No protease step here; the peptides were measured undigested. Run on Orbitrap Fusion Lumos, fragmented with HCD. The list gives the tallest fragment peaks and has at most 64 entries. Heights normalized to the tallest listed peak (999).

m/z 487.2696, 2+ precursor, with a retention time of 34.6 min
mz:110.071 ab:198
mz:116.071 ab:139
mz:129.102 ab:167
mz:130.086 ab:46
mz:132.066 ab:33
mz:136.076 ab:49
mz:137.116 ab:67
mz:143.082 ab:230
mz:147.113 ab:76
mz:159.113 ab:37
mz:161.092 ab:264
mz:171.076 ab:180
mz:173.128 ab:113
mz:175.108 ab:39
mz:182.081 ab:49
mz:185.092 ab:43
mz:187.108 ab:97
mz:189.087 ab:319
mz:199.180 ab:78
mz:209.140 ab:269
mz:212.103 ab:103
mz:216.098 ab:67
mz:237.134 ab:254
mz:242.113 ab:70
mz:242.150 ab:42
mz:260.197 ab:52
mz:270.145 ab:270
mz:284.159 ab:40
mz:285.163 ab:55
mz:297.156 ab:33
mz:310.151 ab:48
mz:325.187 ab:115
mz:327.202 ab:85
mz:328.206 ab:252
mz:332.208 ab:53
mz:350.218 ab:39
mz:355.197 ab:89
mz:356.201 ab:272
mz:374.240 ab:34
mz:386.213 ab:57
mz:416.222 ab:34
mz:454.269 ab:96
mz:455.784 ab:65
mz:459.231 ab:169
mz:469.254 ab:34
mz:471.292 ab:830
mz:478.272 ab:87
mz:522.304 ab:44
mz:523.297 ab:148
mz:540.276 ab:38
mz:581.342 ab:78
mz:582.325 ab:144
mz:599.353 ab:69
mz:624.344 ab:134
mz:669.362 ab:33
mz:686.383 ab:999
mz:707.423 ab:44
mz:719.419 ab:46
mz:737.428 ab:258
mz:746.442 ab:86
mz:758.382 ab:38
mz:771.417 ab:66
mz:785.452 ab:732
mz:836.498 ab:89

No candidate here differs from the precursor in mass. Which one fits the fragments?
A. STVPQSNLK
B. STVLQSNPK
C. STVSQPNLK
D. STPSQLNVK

Option C, STVSQPNLK.

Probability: 0.99
Assignments: y6 = 686.383, y4 = 471.292, y7 = 785.452, b2 = 189.087, b3-H2O = 270.145, a2 = 161.092, b2-H2O = 171.076, y1-H2O = 129.102, y5-NH3 = 582.325, PNL internal = 325.187, PN internal = 212.103, VS internal = 187.108, y4-NH3 = 454.269, y1 = 147.113, y5 = 599.353, SQ internal = 216.098, y2 = 260.197, y1-NH3 = 130.086, VS-CO internal = 159.113, y3 = 374.240, y6-NH3 = 669.362